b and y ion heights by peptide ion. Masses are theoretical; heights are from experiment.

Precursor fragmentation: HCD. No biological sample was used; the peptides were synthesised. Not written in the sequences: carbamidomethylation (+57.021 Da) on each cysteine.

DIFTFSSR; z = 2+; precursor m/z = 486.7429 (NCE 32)
{175.1190, 5.5} y1+;
{229.1183, 22.0} b2+;
{248.6293, 0.8} y4++;
{262.1510, 3.2} y2+;
{299.1532, 0.4} y5++;
{349.1830, 12.3} y3+;
{372.6874, 0.5} y6++;
{376.1867, 2.4} b3+;
{477.2344, 0.5} b4+;
{496.2514, 39.7} y4+;
{597.2991, 55.0} y5+;
{744.3675, 100.0} y6+

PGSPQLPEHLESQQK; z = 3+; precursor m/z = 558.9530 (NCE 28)
{147.1128, 13.4} y1+;
{155.0815, 42.0} b2+;
{242.1135, 59.3} b3+;
{275.1714, 6.3} y2+;
{339.1663, 1.4} b4+;
{403.2299, 1.1} y3+;
{435.2274, 25.0} y7++;
{467.2249, 15.7} b5+;
{472.2352, 21.3} b9++;
{490.2620, 12.5} y4+;
{499.7487, 1.6} y8++;
{528.7773, 9.5} b10++;
{548.2751, 53.2} y9++;
{580.3090, 20.1} b6+;
{593.2986, 8.1} b11++;
{604.8171, 23.0} y10++;
{619.3046, 20.5} y5+;
{636.8146, 3.9} b12++;
{668.8464, 5.6} y11++;
{700.8439, 5.6} b13++;
{717.3728, 100.0} y12++;
{732.3887, 20.2} y6+;
{760.8888, 31.9} y13++;
{764.8732, 2.8} b14++;
{789.3995, 59.3} y14++;
{806.4043, 6.8} b8+;
{869.4476, 7.1} y7+;
{943.4632, 1.8} b9+;
{998.4902, 3.2} y8+;
{1095.5430, 27.4} y9+;
{1208.6270, 3.7} y10+

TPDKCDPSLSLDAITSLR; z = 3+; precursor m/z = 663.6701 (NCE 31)
{175.1190, 14.7} y1+;
{199.1077, 4.2} b2+;
{288.2030, 3.2} y2+;
{314.1347, 2.1} b3+;
{375.2350, 12.6} y3+;
{407.6736, 2.9} b7++;
{451.1896, 9.7} b8++;
{476.2827, 54.1} y4+;
{507.7317, 11.4} b9++;
{551.2477, 10.8} b10++;
{589.3668, 43.1} y5+;
{602.2603, 4.2} b5+;
{607.7897, 2.6} b11++;
{636.8615, 2.7} y12++;
{660.4039, 53.5} y6+;
{665.3032, 17.2} b12++;
{700.8218, 5.1} b13++;
{717.2872, 24.6} b6+;
{774.3903, 3.2} y14++;
{775.4308, 100.0} y7+;
{888.5149, 26.8} y8+;
{901.3720, 14.2} b8+;
{944.4777, 2.3} y17++;
{975.5469, 44.7} y9+;
{1014.4561, 13.7} b9+;
{1088.6310, 6.8} y10+;
{1101.4882, 11.0} b10+;
{1175.6631, 3.2} y11+;
{1329.5991, 1.7} b12+;
{1400.6362, 2.0} b13+

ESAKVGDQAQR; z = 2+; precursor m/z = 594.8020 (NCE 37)
{175.1190, 100.0} y1+;
{217.0819, 26.0} b2+;
{288.1190, 20.5} b3+;
{303.1775, 41.7} y2+;
{374.2146, 2.9} y3+;
{451.2462, 13.5} y8++;
{886.4265, 30.5} b9+;
{901.4850, 12.7} y8+;
{1014.4850, 24.9} b10+

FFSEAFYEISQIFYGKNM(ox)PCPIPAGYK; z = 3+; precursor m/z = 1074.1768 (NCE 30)
{147.1128, 5.2} y1+;
{268.1474, 12.0} y5++;
{295.1441, 37.9} b2+;
{367.1976, 11.3} y3+;
{382.1761, 13.1} b3+;
{511.2187, 10.8} b4+;
{535.2875, 100.0} y5+;
{582.2559, 10.7} b5+;
{724.8549, 4.9} y13++;
{745.4243, 16.8} y7+;
{879.9207, 3.7} y15++;
{1002.5077, 28.8} y9+;
{1044.0081, 13.3} y18++;
{1100.5502, 11.7} y19++;
{1165.0714, 4.3} y20++;
{1246.6030, 13.2} y21++;
{1448.7025, 5.8} y13+

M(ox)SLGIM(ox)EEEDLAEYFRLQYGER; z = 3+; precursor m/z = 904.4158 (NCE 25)
{175.1190, 5.3} y1+;
{235.0747, 30.9} b2+;
{348.1588, 28.1} b3+;
{405.1802, 10.8} b4+;
{518.2643, 8.2} b5+;
{616.3146, 4.2} y9++;
{716.3544, 8.6} y11++;
{772.8964, 11.1} y12++;
{830.4099, 7.2} y13++;
{894.9312, 22.4} y14++;
{959.4525, 16.9} y15++;
{1023.9738, 26.2} y16++;
{1097.4915, 72.6} y17++;
{1154.0336, 20.3} y18++;
{1182.5443, 100.0} y19++;
{1239.0863, 24.4} y20++;
{1282.6023, 12.0} y21++

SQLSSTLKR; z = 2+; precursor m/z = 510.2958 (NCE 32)
{175.1190, 12.1} y1+;
{216.0979, 98.1} b2+;
{302.6925, 1.7} y5++;
{303.2139, 2.8} y2+;
{329.1819, 12.0} b3+;
{346.2085, 3.9} y6++;
{402.7505, 18.2} y7++;
{416.2140, 2.4} b4+;
{416.2980, 3.3} y3+;
{466.7798, 4.5} y8++;
{517.3456, 7.1} y4+;
{604.3777, 23.5} y5+;
{691.4097, 89.8} y6+;
{804.4938, 100.0} y7+

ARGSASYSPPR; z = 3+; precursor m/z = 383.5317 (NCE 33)
{175.1190, 47.3} y1+;
{185.1159, 23.3} y3++;
{228.1455, 3.4} b2+;
{228.6319, 3.1} y4++;
{272.1717, 48.4} y2+;
{369.2245, 89.8} y3+;
{372.1990, 12.3} b4+;
{443.2361, 27.7} b5+;
{456.2565, 100.0} y4+;
{530.2681, 80.3} b6+;
{619.3198, 14.9} y5+;
{693.3315, 24.9} b7+

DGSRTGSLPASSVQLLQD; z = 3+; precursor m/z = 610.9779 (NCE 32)
{134.0448, 25.0} y1+;
{173.0557, 1.3} b2+;
{262.1034, 40.6} y2+;
{331.1486, 1.9} b7++;
{375.1874, 6.4} y3+;
{387.6907, 5.1} b8++;
{416.1888, 1.8} b4+;
{436.2170, 17.4} b9++;
{471.7356, 16.0} b10++;
{488.2715, 2.6} y4+;
{515.2516, 9.8} b11++;
{558.7676, 4.5} b12++;
{608.3018, 4.8} b13++;
{616.3301, 3.5} y5+;
{661.2900, 24.4} b7+;
{672.3311, 14.3} b14++;
{728.8732, 10.9} b15++;
{774.3741, 100.0} b8+;
{942.4639, 12.0} b10+;
{960.4996, 2.0} y9+;
{1029.4960, 4.3} b11+;
{1057.5524, 2.6} y10+;
{1116.5280, 8.7} b12+;
{1215.5964, 7.2} b13+